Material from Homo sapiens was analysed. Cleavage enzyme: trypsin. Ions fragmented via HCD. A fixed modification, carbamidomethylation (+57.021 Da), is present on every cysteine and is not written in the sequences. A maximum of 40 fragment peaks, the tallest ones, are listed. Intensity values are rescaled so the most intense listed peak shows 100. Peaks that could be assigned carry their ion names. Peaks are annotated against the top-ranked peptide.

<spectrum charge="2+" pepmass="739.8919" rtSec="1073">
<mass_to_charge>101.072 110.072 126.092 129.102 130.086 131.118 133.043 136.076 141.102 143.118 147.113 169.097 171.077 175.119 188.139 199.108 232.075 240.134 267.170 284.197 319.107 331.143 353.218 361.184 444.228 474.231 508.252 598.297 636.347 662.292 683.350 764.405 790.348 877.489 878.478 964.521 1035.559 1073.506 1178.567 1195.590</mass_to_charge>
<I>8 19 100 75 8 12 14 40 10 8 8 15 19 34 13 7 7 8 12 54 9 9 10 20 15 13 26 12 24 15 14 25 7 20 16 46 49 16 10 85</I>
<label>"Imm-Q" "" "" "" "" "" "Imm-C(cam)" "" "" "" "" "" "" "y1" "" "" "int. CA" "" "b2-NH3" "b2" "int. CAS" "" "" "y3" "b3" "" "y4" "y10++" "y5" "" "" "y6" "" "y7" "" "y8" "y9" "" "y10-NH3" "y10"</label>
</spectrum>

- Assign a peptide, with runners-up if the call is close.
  {"(ac)-LKCASLQKFGER": "85%", "LK(ac)CASLQKFGER": "15%"}

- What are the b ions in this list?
  b2 and b3.

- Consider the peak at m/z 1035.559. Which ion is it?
  m/z 1035.559: y9, the last 9 residues (ASLQKFGER), charge 1+.

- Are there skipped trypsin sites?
  The number of missed sites is 2: after K2 and K8.